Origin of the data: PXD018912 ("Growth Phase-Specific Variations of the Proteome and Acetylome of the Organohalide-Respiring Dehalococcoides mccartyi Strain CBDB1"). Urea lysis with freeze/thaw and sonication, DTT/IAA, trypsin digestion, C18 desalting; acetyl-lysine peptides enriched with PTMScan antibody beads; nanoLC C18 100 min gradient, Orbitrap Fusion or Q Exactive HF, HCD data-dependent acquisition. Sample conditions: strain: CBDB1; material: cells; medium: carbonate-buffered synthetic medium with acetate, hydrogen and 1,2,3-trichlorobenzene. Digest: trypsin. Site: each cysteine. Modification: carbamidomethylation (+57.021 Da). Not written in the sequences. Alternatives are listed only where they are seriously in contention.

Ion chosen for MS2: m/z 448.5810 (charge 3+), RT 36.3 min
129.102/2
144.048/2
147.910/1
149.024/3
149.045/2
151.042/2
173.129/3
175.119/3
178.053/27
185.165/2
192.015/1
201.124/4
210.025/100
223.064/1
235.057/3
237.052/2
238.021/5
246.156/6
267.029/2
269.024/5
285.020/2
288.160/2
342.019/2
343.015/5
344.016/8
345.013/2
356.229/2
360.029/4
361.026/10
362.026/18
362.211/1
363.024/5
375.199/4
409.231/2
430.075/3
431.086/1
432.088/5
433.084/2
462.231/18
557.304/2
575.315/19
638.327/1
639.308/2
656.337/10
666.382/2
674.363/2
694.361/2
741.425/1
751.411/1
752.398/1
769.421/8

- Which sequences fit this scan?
  KVQQDGILSEAR - high

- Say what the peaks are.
  175.119 -> y1 | 246.156 -> y2 | 375.199 -> y3 | 462.231 -> y4 | 575.315 -> y5 | 288.160 -> y5^2+ | 356.229 -> b3 | 656.337 -> b6 | 769.421 -> b7 | 557.304 -> y5-H2O | 638.327 -> b6-H2O | 639.308 -> b6-NH3 | 751.411 -> b7-H2O | 752.398 -> b7-NH3 | 741.425 -> a7

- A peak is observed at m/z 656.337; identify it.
  Peak m/z 656.337 -> b6: the first 6 residues (KVQQDG), charge 1+.

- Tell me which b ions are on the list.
  b3, b6 and b7.

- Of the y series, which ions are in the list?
  y1, y2, y3, y4 and y5.